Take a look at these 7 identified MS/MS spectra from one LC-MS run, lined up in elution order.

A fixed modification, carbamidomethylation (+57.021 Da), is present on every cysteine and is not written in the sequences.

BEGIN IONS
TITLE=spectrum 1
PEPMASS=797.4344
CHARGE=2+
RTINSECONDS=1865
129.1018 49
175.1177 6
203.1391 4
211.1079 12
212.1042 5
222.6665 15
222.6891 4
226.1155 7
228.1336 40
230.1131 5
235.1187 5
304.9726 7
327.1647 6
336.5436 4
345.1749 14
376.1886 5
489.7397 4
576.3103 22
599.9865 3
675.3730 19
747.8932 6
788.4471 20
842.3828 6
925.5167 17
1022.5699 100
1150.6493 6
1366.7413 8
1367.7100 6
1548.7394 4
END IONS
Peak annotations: 175.1177 (y1), 211.1079 (b2-NH3), 228.1336 (b2), 230.1131 (int. QT), 235.1187 (int. PH), 327.1647 (int. TDK-H2O), 345.1749 (int. TDK), 376.1886 (y4), 576.3103 (y6), 675.3730 (y7), 747.8932 (y14++), 788.4471 (y8), 925.5167 (y9), 1022.5699 (y10), 1150.6493 (y11), 1366.7413 (y13)
Leading candidate: VQTDKPHLVSLGSGR
Certainty: 0.99
Next best: -
Calculated mass: 1592.8635 Da
Precursor mass error: -5.8 ppm
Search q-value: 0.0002
Protein's organism: Mus musculus

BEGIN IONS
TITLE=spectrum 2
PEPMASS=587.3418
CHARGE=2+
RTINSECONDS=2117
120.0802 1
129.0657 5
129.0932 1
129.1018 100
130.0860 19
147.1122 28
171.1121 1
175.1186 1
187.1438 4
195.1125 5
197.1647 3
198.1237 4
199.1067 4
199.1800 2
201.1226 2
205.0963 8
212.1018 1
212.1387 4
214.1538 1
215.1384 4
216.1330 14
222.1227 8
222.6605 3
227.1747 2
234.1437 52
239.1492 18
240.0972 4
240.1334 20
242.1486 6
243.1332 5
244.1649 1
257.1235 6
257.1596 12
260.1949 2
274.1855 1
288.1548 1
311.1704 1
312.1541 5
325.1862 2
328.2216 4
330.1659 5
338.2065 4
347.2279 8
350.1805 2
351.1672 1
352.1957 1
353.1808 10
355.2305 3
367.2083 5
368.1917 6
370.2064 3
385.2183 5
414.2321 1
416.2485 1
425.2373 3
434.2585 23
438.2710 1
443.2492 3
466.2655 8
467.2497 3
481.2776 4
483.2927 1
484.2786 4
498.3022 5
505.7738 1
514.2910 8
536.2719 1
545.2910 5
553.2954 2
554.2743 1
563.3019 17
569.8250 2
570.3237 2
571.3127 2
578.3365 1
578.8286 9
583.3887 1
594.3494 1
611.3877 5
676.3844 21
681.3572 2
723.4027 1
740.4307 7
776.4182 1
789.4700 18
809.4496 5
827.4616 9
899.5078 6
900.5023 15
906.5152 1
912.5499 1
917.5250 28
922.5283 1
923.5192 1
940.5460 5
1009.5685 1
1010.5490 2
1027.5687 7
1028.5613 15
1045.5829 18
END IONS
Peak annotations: 129.1018 (y1-H2O), 130.0860 (y1-NH3), 147.1122 (y1), 199.1800 (int. LL-CO), 201.1226 (int. SL), 214.1538 (int. QL-CO), 215.1384 (int. LE-CO), 216.1330 (y2-H2O), 227.1747 (int. LL), 234.1437 (y2), 239.1492 (b2-H2O), 240.1334 (b2-NH3), 242.1486 (int. QL), 243.1332 (int. LE), 257.1235 (int. QQ), 257.1596 (b2), 288.1548 (int. SLS), 312.1541 (int. LES-H2O), 330.1659 (int. LES), 347.2279 (y3), 355.2305 (int. QLL), 367.2083 (b3-H2O), 368.1917 (b3-NH3), 370.2064 (int. QQL), 385.2183 (b3), 414.2321 (b7++), 416.2485 (y4-H2O), 434.2585 (y4), 443.2492 (int. LLES), 481.2776 (b4-NH3), 483.2927 (int. QQLL), 484.2786 (int. QLLE), 498.3022 (b4), 505.7738 (b9-NH3++), 514.2910 (b9++), 545.2910 (y5-H2O), 563.3019 (y5), 578.3365 (precursor-H2O++), 578.8286 (precursor-NH3++), 583.3887 (a5), 611.3877 (b5), 676.3844 (y6), 723.4027 (b6-NH3), 740.4307 (b6), 789.4700 (y7), 809.4496 (b7-H2O), 827.4616 (b7), 900.5023 (y8-NH3), 912.5499 (a8), 917.5250 (y8), 922.5283 (b8-H2O), 923.5192 (b8-NH3), 940.5460 (b8), 1009.5685 (b9-H2O), 1010.5490 (b9-NH3), 1027.5687 (b9), 1028.5613 (y9-NH3), 1045.5829 (y9)
Leading candidate: KQQLLESLSK
Certainty: 0.99
Next best: -
Calculated mass: 1172.6765 Da
Precursor mass error: -6.3 ppm
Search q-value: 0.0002
Protein's organism: Mus musculus

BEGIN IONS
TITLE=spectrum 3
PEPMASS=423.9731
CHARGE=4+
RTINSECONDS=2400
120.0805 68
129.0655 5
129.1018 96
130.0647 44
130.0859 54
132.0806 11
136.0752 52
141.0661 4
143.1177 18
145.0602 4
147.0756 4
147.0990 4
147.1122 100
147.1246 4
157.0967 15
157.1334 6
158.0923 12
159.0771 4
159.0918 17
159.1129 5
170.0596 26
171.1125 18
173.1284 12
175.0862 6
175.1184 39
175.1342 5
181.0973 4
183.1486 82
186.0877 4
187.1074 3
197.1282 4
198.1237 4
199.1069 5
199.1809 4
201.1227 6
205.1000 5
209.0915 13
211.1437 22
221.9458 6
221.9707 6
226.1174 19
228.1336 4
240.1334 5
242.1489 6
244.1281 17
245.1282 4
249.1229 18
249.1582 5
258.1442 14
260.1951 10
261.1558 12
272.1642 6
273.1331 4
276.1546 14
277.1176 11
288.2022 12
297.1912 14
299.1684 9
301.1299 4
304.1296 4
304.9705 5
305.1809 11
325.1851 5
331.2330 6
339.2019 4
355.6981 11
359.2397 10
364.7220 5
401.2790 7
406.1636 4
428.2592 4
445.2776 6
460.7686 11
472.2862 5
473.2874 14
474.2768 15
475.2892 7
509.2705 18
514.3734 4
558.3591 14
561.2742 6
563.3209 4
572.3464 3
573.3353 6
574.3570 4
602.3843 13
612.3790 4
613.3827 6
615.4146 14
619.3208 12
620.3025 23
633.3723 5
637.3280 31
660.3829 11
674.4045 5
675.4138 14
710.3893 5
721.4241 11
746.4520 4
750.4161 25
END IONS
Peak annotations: 129.1018 (y1-H2O), 130.0859 (y1-NH3), 147.1122 (y1), 159.0918 (imm(W)), 226.1174 (b2-H2O), 242.1489 (int. VAA), 244.1281 (b2), 261.1558 (y2), 355.6981 (y7++), 460.7686 (y9++), 573.3353 (y6), 637.3280 (b11-NH3++), 710.3893 (y7)
Leading candidate: DKNWQTPLHVAAANK
Certainty: 0.90
Next best: -
Calculated mass: 1691.8744 Da
Precursor mass error: -6.5 ppm
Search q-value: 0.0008
Protein's organism: Mus musculus

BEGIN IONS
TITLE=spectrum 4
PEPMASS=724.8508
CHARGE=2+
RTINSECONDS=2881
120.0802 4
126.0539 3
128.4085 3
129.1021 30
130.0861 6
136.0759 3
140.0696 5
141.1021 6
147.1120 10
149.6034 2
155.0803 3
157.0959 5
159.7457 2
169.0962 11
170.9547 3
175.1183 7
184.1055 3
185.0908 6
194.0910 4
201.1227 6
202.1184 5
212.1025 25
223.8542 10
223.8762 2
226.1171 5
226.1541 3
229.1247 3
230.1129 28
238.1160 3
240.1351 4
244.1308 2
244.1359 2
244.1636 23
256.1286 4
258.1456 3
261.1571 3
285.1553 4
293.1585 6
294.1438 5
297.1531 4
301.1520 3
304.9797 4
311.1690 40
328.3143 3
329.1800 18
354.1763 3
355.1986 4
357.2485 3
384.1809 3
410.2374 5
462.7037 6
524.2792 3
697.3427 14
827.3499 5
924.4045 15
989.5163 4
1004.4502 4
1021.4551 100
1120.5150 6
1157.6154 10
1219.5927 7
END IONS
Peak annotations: 136.0759 (imm(Y)), 175.1183 (y1), 201.1227 (int. TV), 202.1184 (a2), 212.1025 (b2-H2O), 230.1129 (b2), 311.1690 (b3-H2O), 329.1800 (b3), 410.2374 (b4-H2O), 462.7037 (y7++), 827.3499 (y6), 924.4045 (y7), 1021.4551 (y8), 1120.5150 (y9), 1219.5927 (y10)
Leading candidate: QTVVPPPMCTYR
Certainty: 0.99
Next best: -
Calculated mass: 1447.6952 Da
Precursor mass error: -5.6 ppm
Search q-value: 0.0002
Protein's organism: Mus musculus

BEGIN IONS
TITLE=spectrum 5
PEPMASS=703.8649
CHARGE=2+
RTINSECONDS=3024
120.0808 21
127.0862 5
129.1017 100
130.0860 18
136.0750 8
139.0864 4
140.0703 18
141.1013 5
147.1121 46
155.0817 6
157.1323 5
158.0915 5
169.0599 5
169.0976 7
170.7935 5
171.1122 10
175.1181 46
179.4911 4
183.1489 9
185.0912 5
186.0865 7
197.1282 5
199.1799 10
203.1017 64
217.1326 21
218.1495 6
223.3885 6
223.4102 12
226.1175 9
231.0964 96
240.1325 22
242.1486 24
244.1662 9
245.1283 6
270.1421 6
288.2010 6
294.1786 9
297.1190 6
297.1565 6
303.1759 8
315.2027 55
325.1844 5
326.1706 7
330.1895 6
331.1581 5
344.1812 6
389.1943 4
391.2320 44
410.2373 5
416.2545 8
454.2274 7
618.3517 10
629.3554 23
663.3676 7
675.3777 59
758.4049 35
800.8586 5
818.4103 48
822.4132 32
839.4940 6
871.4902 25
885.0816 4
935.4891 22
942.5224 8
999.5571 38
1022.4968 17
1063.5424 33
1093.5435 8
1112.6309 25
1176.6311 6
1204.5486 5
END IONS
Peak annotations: 158.0915 (y1-NH3), 175.1181 (y1), 203.1017 (a2), 231.0964 (b2), 242.1486 (int. LGA), 303.1759 (y2), 326.1706 (b3-H2O), 344.1812 (b3), 416.2545 (y3), 454.2274 (b5-H2O), 618.3517 (y5), 675.3777 (y6), 822.4132 (y7), 871.4902 (y8-CH4SO), 935.4891 (y8), 999.5571 (y10-CH4SO), 1063.5424 (y10), 1112.6309 (y11-CH4SO), 1176.6311 (y11)
Leading candidate: TELGALM[Oxidation]GTTLQR
Certainty: 0.99
Next best: -
Calculated mass: 1405.7235 Da
Precursor mass error: -5.9 ppm
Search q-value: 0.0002
Protein's organism: Mus musculus

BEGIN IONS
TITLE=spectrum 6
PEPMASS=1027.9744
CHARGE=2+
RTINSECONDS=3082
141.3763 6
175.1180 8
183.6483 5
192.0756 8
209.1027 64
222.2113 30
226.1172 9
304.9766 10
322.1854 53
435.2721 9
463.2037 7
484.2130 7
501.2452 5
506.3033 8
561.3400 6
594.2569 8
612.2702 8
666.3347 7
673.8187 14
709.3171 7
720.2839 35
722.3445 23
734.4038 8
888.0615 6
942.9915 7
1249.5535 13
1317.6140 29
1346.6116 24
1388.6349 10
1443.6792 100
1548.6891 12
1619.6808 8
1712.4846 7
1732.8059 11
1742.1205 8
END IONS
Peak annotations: 175.1180 (y1), 226.1172 (int. PQ), 463.2037 (y4), 484.2130 (b7), 561.3400 (int. PPPGLV), 594.2569 (b8-H2O), 612.2702 (b8), 673.8187 (y12++), 709.3171 (b9), 720.2839 (y6), 722.3445 (y13++), 1346.6116 (y12), 1443.6792 (y13)
Leading candidate: AGGGSGPQPPPGLVYPCGACR
Certainty: 0.90
Next best: -
Calculated mass: 2053.9462 Da
Precursor mass error: -5.8 ppm
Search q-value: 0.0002
Protein's organism: Mus musculus

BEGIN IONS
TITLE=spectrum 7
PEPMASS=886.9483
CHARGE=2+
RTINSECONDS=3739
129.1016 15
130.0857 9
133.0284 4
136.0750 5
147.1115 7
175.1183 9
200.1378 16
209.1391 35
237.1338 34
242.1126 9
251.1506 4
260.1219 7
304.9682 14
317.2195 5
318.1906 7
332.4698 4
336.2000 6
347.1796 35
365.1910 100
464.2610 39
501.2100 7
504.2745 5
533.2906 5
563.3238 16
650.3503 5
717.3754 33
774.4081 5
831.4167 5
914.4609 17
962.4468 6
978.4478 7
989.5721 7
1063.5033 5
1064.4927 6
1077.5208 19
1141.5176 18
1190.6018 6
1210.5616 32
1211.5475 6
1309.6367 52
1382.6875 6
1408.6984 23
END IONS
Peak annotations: 129.1016 (y1-H2O), 130.0857 (y1-NH3), 147.1115 (y1), 200.1378 (a2), 209.1391 (int. HV-CO), 237.1338 (int. HV), 251.1506 (int. LH), 317.2195 (y3), 336.2000 (int. HVV), 347.1796 (b3-H2O), 365.1910 (b3), 464.2610 (b4), 533.2906 (y5), 563.3238 (b5), 717.3754 (y7), 831.4167 (y8), 962.4468 (y9), 1063.5033 (y10), 1210.5616 (y11), 1309.6367 (y12), 1408.6984 (y13)
Leading candidate: NLHVVFTMNPSSEGLK
Certainty: 0.99
Next best: -
Calculated mass: 1771.8927 Da
Precursor mass error: -6.0 ppm
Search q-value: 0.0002
Protein's organism: Mus musculus

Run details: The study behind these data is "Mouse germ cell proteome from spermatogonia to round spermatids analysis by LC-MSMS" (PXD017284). The sample under study is from Mus musculus. The sample: material: male germ cells; fraction: fraction 4. The digesting enzyme was trypsin. The mass spectrometer used was Q Exactive HF, with HCD as the fragmentation method.